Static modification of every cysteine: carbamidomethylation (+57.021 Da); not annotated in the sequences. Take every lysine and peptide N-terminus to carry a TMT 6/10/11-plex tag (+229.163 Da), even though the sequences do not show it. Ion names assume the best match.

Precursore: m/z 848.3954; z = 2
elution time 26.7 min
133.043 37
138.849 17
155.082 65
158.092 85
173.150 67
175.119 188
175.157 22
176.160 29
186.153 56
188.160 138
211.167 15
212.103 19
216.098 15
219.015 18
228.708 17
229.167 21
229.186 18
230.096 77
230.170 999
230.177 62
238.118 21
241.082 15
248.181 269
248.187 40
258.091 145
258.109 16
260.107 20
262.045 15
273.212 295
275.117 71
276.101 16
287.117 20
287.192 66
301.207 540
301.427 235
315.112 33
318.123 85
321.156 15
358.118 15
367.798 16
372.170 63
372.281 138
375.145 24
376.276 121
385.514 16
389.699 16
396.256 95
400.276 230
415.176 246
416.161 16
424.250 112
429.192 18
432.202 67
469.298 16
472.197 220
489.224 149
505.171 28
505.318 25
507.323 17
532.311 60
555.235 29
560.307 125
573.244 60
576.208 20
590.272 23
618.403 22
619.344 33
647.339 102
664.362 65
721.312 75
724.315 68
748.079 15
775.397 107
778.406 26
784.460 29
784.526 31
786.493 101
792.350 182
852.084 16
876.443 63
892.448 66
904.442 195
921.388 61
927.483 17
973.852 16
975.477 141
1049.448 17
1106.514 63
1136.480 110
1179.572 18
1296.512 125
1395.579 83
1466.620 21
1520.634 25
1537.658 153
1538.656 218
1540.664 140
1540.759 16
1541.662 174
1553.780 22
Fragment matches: 133.043 = Imm-C(cam) | 155.082 = internal-GP | 158.092 = y1-17 | 175.119 = y1 | 216.098 = internal-SQ | 230.096 = internal-PC-28 | 230.170 = whole tag | 258.091 = internal-PC | 258.109 = internal-QE | 260.107 = internal-VC | 273.212 = a1 | 301.207 = b1 | 315.112 = internal-GPC | 318.123 = y2-17 | 372.281 = a2 | 400.276 = b2 | 415.176 = y3-17 | 416.161 = internal-TGPC | 432.202 = y3 | 472.197 = y4-17 | 489.224 = y4 | 505.171 = internal-CSQE | 532.311 = a3 | 560.307 = b3 | 573.244 = y5-17 | 590.272 = y5 | 619.344 = a4 | 647.339 = b4 | 721.312 = y6 | 775.397 = b5 | 792.350 = y7 | 876.443 = a6 | 904.442 = b6 | 921.388 = y8 | 975.477 = b7 | 1049.448 = y9 | 1106.514 = b8 | 1136.480 = y10 | 1296.512 = y11 | 1395.579 = y12
Peptide call: AVCSQEAMTGPCR
Probability correct: 0.99
Not ruled out: none
PTMs: only the fixed ones
Mass error: +1.2 ppm
Matched intensity: 63%
Cleavages seen: 11 of 12
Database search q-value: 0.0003
Measured neutral mass: 1694.776 Da

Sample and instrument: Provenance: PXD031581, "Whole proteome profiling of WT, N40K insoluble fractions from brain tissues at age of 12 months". Sample from Mus musculus. Conditions of this sample: run type: fraction series; material: hippocampus; time: 12 months of age; extract: RIPA-insoluble fraction (8 M urea, 2% SDS); tmt mix: wild type and N40K transgenic; fraction: 32. The protease used was trypsin. Instrument and fragmentation method: Q Exactive HF, HCD.